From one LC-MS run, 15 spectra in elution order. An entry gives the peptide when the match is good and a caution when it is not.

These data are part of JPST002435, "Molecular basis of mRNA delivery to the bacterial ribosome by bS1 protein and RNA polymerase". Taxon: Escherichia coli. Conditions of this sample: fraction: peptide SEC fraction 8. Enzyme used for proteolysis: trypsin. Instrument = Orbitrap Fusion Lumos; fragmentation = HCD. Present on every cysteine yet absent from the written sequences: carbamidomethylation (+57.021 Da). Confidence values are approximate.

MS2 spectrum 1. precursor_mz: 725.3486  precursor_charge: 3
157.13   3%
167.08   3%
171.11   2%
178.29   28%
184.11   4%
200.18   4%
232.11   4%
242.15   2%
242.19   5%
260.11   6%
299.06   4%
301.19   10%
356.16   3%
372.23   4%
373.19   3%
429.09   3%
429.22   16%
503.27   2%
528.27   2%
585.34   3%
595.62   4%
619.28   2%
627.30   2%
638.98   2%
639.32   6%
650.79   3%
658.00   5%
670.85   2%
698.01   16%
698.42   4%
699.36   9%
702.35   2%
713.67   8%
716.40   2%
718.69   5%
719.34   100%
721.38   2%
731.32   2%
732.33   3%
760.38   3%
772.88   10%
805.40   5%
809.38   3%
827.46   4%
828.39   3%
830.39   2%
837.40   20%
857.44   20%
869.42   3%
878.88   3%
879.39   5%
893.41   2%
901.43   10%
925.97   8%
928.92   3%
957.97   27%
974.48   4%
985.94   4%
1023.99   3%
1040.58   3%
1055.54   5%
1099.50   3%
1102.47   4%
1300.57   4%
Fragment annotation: nothing assigned
Potential peptides: no confident match

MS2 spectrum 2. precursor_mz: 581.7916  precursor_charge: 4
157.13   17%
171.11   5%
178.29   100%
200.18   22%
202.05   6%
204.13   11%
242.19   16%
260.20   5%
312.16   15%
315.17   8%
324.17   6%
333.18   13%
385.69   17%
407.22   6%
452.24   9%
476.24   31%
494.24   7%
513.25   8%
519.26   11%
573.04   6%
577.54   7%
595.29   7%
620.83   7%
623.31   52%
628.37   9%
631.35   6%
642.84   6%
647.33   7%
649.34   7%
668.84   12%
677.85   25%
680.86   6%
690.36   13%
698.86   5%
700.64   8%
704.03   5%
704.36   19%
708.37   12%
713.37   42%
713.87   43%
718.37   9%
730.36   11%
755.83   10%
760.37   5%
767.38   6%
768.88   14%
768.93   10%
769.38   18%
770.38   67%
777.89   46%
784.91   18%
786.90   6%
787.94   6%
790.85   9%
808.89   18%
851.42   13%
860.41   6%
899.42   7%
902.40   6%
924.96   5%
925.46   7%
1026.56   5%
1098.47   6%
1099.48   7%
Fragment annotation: 770.38 = y6, 623.31 = y5, 777.89 = b14^2, 713.87 = b13^2 M+1, 713.37 = b13^2, 476.24 = y4, 677.85 = b12^2, 704.36 = b13-H2O^2, 808.89 = y14^2, 769.38 = b14-NH3^2, 385.69 = y6^2, 312.16 = y5^2, 768.88 = b14-H2O^2, 851.42 = b15^2, 333.18 = y3, 690.36 = b6-H2O, 708.37 = b6, 668.84 = b12-H2O^2, 204.13 = y2, 452.24 = b12^3, 315.17 = y3-H2O, 925.46 = b16^2 M+1, 494.24 = b4, 647.33 = PAHQVN internal, 577.54 = parent-NH3^4, 899.42 = y7, 620.83 = b11^2, 595.29 = b5, 924.96 = b16^2, 760.37 = y13^2
Potential peptides: {"EQHVTIPAHQVNAEFFE(+14.02)EGK": "90%"}
Calculated monoisotopic mass: 2323.1233 Da
Mass error: +6.0 ppm

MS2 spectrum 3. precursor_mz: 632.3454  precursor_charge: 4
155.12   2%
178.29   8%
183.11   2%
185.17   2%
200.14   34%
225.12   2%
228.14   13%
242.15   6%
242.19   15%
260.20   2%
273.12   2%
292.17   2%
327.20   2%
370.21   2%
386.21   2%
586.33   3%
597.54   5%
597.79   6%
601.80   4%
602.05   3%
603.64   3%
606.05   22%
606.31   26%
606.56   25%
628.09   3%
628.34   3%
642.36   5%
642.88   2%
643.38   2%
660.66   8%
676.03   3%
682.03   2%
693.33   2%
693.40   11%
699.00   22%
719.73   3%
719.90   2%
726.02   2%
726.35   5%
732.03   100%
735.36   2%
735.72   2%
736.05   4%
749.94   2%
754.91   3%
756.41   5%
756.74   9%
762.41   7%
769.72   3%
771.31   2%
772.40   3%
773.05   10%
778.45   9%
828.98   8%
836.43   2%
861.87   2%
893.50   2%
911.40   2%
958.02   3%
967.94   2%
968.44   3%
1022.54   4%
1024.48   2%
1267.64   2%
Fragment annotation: 693.40 = y11^2, 778.45 = y13^2, 828.98 = y14^2, 762.41 = y19^3, 242.15 = b2, 1022.54 = y17^2, 628.09 = parent-NH3^4, 628.34 = parent-NH3^4 M+1, 719.73 = y18^3, 958.02 = y16^2, 586.33 = y9^2, 682.03 = y17^3, 370.21 = b3, 893.50 = y15^2, 749.94 = y12^2, 643.38 = y10^2 M+1, 642.88 = y10^2, 225.12 = b2-NH3
Potential peptides: {"LQQIEEETGLTIE(+14.02)QVKDINRR": "15%", "LQQIEEETGLTIEQVKDINR(+14.02)R": "10%", "LQQIEEETGLTIEQVKD(+14.02)INRR": "5%"}
Same sequence; the site is what is uncertain.

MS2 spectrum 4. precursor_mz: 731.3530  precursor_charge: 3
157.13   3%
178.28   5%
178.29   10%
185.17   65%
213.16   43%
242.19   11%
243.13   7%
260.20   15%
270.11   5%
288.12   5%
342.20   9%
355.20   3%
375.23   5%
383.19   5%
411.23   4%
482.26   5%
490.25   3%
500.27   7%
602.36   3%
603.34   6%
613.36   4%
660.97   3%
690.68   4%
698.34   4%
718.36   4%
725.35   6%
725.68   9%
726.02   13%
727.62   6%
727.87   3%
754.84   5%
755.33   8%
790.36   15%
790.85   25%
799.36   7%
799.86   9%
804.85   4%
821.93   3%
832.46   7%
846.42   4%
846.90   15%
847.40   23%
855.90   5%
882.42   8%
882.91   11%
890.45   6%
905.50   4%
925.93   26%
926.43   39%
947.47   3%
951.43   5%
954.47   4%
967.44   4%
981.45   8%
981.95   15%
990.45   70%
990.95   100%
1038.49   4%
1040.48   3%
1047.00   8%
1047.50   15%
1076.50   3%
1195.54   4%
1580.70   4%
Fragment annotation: 990.95 = y19^2 M+1, 990.45 = y19^2, 185.17 = a2, 213.16 = b2, 926.43 = y18^2 M+1, 925.93 = y18^2, 790.85 = y15^2 M+1, 847.40 = y16^2 M+1, 790.36 = y15^2, 1047.50 = y20^2 M+1, 981.95 = y19-NH3^2, 846.90 = y16^2, 260.20 = y2, 726.02 = parent-NH3^3 M+1, 882.91 = y17^2 M+1, 242.19 = y2-H2O, 342.20 = b3, 725.68 = parent-NH3^3, 1047.00 = y20^2, 981.45 = y19-H2O^2, 882.42 = y17^2, 755.33 = y14^2 M+1, 500.27 = b5, 243.13 = LE internal, 603.34 = y5, 725.35 = parent-H2O^3, 754.84 = y14^2, 375.23 = y3, 482.26 = b5-H2O, 270.11 = ESA-H2O internal, 288.12 = ESA internal, 698.34 = y20^3, 1038.49 = y20-NH3^2, 613.36 = b6, 846.42 = y8, 411.23 = b4-H2O, 718.36 = y6, 490.25 = y4
Potential peptides: {"VLESAIANAE(-18.01)HNDGADIDDLK": "50%", "VLESAIANAEHND(-18.01)GADIDDLK": "40%"}
Same sequence; the site is what is uncertain.

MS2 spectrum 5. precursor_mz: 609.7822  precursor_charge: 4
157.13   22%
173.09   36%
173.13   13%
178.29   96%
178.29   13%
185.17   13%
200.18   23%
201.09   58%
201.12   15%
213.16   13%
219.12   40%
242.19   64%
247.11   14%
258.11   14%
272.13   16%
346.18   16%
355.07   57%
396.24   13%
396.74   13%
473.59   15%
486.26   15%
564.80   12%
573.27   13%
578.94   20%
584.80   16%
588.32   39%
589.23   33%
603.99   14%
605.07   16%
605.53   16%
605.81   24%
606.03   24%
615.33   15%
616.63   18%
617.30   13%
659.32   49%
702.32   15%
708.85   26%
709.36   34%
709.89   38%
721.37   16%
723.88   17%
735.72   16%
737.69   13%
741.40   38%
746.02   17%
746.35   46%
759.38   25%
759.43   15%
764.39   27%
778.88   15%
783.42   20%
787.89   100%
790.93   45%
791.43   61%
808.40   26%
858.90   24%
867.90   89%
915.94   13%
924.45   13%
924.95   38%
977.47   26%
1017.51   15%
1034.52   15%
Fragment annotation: 787.89 = y14^2, 867.90 = y15^2, 201.09 = b2, 659.32 = y11^2, 173.09 = a2, 709.36 = y12^2 M+1, 589.23 = b6, 708.85 = y12^2, 759.38 = y13^2, 858.90 = y15-H2O^2, 578.94 = y15^3, 616.63 = y16^3, 746.02 = y20^3, 605.53 = parent-NH3^4, 272.13 = b3, 778.88 = y14-H2O^2, 702.32 = b7, 258.11 = ADA internal, 924.45 = y16^2, 173.13 = y3^2
Potential peptides: {"GE(+14.02)ADAMICGTVGDYHEHFSVVK": "40%"}

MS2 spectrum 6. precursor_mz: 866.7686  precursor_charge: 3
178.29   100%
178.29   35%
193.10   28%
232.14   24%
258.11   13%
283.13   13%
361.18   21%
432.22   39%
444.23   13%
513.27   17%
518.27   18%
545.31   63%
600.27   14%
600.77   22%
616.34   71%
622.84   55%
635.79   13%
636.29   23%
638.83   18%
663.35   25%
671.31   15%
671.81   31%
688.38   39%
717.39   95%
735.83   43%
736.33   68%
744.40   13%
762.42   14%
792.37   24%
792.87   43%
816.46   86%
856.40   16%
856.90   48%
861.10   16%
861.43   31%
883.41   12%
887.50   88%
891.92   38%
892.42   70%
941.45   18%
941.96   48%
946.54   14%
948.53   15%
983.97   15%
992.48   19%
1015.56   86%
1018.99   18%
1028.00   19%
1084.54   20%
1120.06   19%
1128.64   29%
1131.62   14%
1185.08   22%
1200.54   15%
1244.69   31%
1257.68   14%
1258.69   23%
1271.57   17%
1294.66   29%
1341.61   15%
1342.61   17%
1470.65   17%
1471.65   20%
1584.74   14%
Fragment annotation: 717.39 = y7, 887.50 = y9, 1015.56 = y10, 816.46 = y8, 616.34 = y6, 892.42 = b15^2 M+1, 736.33 = b12^2 M+1, 545.31 = y5, 792.87 = b13^2 M+1, 735.83 = b12^2, 432.22 = y4, 891.92 = b15^2, 861.43 = parent-NH3^3 M+1, 1128.64 = y11, 232.14 = y2, 792.37 = b13^2, 361.18 = y3, 1471.65 = b12 M+1, 1084.54 = y20-NH3^2, 941.45 = b16^2, 1018.99 = b18-NH3^2, 1342.61 = b11 M+1, 1470.65 = b12, 861.10 = parent-NH3^3, 856.40 = b14^2, 671.31 = b5, 1341.61 = b11, 600.27 = b9^2, 1257.68 = y12, 258.11 = QE internal, 635.79 = b10^2, 883.41 = b15-NH3^2
Potential peptides: {"ERQEQQE(+14.02)QEAAELQAVTAIAEGR": "20%", "ERQEQQEQE(+14.02)AAELQAVTAIAEGR": "20%", "E(+14.02)RQEQQEQEAAELQAVTAIAEGR": "20%", "ERQE(+14.02)QQEQEAAELQAVTAIAEGR": "20%"}
Same sequence; the site is what is uncertain.

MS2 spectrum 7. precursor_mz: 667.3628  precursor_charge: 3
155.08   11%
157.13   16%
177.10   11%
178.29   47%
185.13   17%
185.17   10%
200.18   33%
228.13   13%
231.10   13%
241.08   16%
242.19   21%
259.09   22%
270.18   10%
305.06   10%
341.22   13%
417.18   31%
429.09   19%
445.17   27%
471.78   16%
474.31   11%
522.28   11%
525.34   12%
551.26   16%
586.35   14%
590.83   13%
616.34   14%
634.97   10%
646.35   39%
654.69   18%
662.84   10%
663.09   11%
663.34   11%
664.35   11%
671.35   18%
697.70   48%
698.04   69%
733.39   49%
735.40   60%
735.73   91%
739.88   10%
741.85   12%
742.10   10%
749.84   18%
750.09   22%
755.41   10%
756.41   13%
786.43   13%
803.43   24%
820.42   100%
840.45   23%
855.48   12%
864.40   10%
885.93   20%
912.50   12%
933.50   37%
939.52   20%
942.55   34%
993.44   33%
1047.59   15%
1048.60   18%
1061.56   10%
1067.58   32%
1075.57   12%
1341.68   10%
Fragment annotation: 820.42 = y8, 733.39 = y7, 646.35 = y6, 933.50 = y9, 1067.58 = b10, 840.45 = b8, 939.52 = b9, 185.13 = b2, 157.13 = a2, 341.22 = IVQ internal, 525.34 = b5, 474.31 = y4, 522.28 = y10-H2O^2, 1061.56 = y10
Potential peptides: {"AIVQLE(+14.02)DGVQISSGDTLAR(+14.02)": "50%", "AIVQLED(+14.02)GVQISSGDTLAR(+14.02)": "20%", "AIVQLE(+14.02)DGVQISSGD(+14.02)TLAR": "10%", "AIVQLED(+14.02)GVQISSGD(+14.02)TLAR": "5%"}
Same sequence; the site is what is uncertain.

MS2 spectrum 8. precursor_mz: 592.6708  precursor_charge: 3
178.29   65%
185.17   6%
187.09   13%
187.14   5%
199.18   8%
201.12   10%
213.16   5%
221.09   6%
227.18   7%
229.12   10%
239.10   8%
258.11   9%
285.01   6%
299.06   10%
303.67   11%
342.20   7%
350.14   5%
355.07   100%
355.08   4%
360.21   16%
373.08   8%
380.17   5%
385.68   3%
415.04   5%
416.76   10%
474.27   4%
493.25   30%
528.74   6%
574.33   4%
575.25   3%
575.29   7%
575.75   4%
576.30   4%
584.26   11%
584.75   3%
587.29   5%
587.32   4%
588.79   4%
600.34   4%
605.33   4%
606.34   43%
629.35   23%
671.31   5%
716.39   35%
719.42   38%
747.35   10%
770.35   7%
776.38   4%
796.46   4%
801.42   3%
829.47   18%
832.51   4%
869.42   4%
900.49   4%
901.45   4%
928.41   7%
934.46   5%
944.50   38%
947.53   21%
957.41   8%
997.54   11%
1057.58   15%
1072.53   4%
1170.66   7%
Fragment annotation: 606.34 = b6, 944.50 = y8, 719.42 = b7, 716.39 = y6, 493.25 = b5, 629.35 = y5, 947.53 = b9, 829.47 = y7, 360.21 = b7^2, 1057.58 = y9, 303.67 = b6^2, 416.76 = b8^2, 201.12 = IS internal, 229.12 = LD internal, 199.18 = LI-CO internal, 342.20 = LLD internal, 227.18 = LI internal, 1170.66 = y10, 380.17 = b4, 832.51 = b8, 574.33 = b11^2, 474.27 = b9^2
Potential peptides: {"HGANLILLDISPEIE(+14.02)K": "45%", "HGANLILLDISPE(+14.02)IEK": "45%"}
Same sequence; the site is what is uncertain.

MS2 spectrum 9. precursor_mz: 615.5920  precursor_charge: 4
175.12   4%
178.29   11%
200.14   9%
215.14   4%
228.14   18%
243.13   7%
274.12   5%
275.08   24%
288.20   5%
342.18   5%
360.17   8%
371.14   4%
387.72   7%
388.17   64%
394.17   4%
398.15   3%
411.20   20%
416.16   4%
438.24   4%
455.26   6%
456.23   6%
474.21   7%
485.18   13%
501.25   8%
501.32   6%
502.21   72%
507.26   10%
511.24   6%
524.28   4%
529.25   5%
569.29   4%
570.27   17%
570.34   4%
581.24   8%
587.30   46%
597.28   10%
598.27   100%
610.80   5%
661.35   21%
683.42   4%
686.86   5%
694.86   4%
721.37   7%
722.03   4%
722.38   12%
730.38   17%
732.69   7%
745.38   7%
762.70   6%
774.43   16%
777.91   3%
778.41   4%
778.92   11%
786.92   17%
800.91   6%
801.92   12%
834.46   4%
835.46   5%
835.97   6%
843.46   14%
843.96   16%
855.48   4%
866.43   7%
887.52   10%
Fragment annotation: 661.35 = y5, 730.38 = b14^2, 786.92 = b15^2, 843.96 = b16^2 M+1, 774.43 = y6, 843.46 = b16^2, 887.52 = y7, 721.37 = b14-H2O^2, 387.72 = y6^2, 501.32 = y4, 288.20 = y2, 694.86 = b13^2, 834.46 = b16-H2O^2, 778.41 = b15-NH3^2, 175.12 = y1, 777.91 = b15-H2O^2
Potential peptides: {"LGSQFHIPH(+15.99)GLANALLICNVIR": "15%", "LGSQFH(+15.99)IPHGLANALLICNVIR": "15%", "LGSQFHIP(+15.99)HGLANALLICNVIR": "10%"}
Same sequence; the site is what is uncertain.

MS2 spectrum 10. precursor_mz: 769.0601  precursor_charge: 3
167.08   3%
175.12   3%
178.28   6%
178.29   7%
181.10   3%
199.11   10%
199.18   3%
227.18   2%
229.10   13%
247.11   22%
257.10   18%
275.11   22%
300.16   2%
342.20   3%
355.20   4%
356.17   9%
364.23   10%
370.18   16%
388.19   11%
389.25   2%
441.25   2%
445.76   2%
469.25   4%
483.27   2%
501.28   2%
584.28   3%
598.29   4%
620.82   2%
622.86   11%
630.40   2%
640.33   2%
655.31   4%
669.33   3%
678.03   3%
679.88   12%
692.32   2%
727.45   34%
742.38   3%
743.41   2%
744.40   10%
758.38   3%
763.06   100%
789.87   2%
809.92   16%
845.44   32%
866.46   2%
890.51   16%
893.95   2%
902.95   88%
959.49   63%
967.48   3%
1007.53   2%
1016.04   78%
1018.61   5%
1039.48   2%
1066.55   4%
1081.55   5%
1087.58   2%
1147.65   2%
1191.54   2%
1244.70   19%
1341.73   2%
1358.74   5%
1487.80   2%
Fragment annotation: 763.06 = parent-H2O^3, 902.95 = y15^2, 1016.04 = y17^2, 959.49 = y16^2, 727.45 = y6, 845.44 = y14^2, 247.11 = a2, 275.11 = b2, 1244.70 = y10, 257.10 = b2-H2O, 809.92 = y13^2, 890.51 = y7, 370.18 = b3-H2O, 679.88 = y11^2, 388.19 = b3, 622.86 = y10^2, 744.40 = y12^2, 364.23 = y6^2, 1358.74 = y11, 1081.55 = y18^2, 1018.61 = y8, 355.20 = PEK internal, 598.29 = b5-H2O, 342.20 = LLD internal, 199.18 = LL-CO internal, 669.33 = b6-H2O, 175.12 = y1, 1147.65 = y9, 1007.53 = y17-NH3^2, 893.95 = y15-H2O^2, 389.25 = y3, 501.28 = b4, 483.27 = b4-H2O, 630.40 = y5, 227.18 = LL internal, 300.16 = LDA internal, 789.87 = b13^2, 445.76 = y7^2, 1341.73 = y11-NH3, 1487.80 = y12
Potential peptides: {"E(+14.02)MLLDAMENPEKYPQLTIR": "90%"}
Calculated monoisotopic mass: 2304.1494 Da
Mass error: +3.9 ppm

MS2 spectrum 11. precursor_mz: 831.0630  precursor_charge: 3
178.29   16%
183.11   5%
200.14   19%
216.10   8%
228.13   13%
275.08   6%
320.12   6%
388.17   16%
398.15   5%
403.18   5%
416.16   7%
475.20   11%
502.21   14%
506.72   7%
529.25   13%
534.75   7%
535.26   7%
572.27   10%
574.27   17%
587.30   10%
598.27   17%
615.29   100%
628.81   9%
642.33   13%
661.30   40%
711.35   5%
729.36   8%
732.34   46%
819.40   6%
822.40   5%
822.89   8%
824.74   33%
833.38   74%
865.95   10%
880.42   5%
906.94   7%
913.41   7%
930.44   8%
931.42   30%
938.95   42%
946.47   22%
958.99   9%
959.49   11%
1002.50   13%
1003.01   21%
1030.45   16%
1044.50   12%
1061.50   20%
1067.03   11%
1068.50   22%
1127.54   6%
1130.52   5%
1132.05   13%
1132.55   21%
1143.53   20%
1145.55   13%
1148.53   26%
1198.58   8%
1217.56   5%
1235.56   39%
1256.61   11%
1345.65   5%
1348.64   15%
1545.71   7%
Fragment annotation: 615.29 = b5, 833.38 = y8, 732.34 = y7, 938.95 = y18^2, 661.30 = y6, 1235.56 = y12, 1148.53 = y11, 946.47 = y9, 1143.53 = b10, 1061.50 = y10, 200.14 = a2, 598.27 = b5-NH3, 574.27 = y5, 388.17 = b3, 1030.45 = b9, 1348.64 = y13, 502.21 = b4, 529.25 = PCSAL internal, 228.13 = b2, 642.33 = PCSALL internal, 475.20 = y4, 1256.61 = b11, 587.30 = a5, 1545.71 = b14, 416.16 = PCSA internal, 275.08 = CN internal, 1217.56 = y12-H2O, 1130.52 = y11-H2O, 403.18 = LSSD internal
Potential peptides: {"NLCNIPCSALLSSDITASVN(-17.03)CAK": "70%"}

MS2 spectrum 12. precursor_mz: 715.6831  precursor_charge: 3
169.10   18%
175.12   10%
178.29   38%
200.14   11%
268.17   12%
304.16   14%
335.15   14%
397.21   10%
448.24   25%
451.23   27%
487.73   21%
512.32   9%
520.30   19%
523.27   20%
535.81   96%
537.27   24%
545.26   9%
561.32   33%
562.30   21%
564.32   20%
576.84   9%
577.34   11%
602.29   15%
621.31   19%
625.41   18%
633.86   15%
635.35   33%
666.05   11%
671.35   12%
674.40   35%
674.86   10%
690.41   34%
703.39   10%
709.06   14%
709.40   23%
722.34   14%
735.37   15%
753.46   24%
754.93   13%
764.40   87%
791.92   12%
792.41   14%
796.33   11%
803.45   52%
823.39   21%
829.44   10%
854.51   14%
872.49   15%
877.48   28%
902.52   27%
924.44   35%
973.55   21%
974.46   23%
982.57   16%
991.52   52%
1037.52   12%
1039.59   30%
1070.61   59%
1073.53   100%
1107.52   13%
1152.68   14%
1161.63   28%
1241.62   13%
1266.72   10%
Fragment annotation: 924.44 = y8, 823.39 = y7, 722.34 = y6, 1107.52 = b10, 1037.52 = y9, 796.33 = b7, 674.86 = y12^2
Potential peptides: {"SGCTNYLPTLITTSDELMK as its M+1 isotope": "85%"}
Calculated monoisotopic mass: 2143.0177 Da

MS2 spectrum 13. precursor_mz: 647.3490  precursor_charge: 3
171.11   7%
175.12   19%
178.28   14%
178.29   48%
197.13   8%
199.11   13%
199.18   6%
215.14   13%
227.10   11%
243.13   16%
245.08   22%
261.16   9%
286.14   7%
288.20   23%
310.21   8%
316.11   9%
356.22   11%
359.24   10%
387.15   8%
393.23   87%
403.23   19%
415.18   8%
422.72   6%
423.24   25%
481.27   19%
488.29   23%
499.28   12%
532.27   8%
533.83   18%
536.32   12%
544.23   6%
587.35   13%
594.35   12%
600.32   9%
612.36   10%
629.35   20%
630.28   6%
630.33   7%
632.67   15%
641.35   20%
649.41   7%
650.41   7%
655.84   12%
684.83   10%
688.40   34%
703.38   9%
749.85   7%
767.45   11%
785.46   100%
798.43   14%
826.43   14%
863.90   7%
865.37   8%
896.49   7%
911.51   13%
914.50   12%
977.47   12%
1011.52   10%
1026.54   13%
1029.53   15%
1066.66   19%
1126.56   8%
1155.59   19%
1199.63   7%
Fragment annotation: 785.46 = y7, 393.23 = y7^2, 688.40 = y6, 288.20 = y2, 488.29 = y4, 245.08 = DE internal, 641.35 = parent-H2O^3, 1155.59 = b10, 481.27 = b4-H2O, 175.12 = y1, 243.13 = b2, 1029.53 = y9, 798.43 = b7, 215.14 = a2, 911.51 = b8, 587.35 = y5, 1026.54 = b9, 199.11 = PT internal, 655.84 = y12-H2O^2, 499.28 = b4, 914.50 = y8, 594.35 = b5-H2O, 356.22 = b3, 767.45 = y7-H2O, 227.10 = EP internal, 612.36 = b5, 359.24 = y3, 1011.52 = y9-H2O, 600.32 = y11^2, 415.18 = EGLD internal, 171.11 = GL internal, 286.14 = GLD internal, 896.49 = y8-H2O, 1199.63 = y11
Potential peptides: {"ELLE(+14.02)IEGLDEPTVEALR": "90%"}
Calculated monoisotopic mass: 1939.0150 Da
Mass error: +5.2 ppm

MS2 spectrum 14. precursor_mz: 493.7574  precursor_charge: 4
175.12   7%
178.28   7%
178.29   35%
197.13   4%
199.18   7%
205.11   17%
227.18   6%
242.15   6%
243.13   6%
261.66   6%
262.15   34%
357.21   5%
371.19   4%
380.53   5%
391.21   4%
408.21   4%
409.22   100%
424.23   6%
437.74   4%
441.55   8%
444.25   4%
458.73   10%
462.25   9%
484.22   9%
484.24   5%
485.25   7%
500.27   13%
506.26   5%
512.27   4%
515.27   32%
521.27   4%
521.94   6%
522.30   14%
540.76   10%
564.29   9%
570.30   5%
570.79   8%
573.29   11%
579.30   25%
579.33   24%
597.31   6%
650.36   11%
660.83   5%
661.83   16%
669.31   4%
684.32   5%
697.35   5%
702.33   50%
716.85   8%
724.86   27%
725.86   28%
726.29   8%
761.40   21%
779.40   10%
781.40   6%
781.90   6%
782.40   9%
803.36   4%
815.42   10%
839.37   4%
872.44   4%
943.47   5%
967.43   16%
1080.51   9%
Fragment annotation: nothing assigned
Potential peptides: not identified

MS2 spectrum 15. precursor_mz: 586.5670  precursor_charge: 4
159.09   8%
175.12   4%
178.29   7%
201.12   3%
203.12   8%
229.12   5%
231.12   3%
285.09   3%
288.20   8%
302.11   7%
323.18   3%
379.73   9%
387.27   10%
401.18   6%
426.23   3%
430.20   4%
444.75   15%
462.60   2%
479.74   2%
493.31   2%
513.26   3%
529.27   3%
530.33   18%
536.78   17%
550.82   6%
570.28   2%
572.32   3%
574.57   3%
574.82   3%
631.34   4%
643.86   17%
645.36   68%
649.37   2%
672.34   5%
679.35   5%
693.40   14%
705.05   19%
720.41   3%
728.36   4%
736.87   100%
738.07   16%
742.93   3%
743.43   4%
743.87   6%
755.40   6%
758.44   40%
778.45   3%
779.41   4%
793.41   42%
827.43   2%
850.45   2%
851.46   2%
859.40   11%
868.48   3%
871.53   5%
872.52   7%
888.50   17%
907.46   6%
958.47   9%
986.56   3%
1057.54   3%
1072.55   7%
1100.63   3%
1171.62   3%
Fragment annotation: 736.87 = b12^2, 645.36 = y5, 793.41 = b13^2, 758.44 = y6, 530.33 = y4, 536.78 = b9^2, 387.27 = y3, 379.73 = y6^2, 203.12 = MV-CO internal, 288.20 = y2, 159.09 = imm W, 302.11 = WD internal, 1072.55 = b9, 401.18 = VWD internal, 907.46 = b15^2, 229.12 = VE internal, 679.35 = b11^2, 871.53 = y7, 175.12 = y1, 728.36 = b12-NH3^2, 1171.62 = b10, 201.12 = VE-CO internal, 986.56 = y8, 529.27 = b13^3, 323.18 = y5^2, 231.12 = MV internal, 850.45 = y14^2
Potential peptides: {"KMVEREEAVVWDILDE(+14.02)VIR": "90%"}
Calculated monoisotopic mass: 2342.2304 Da
Mass error: +3.6 ppm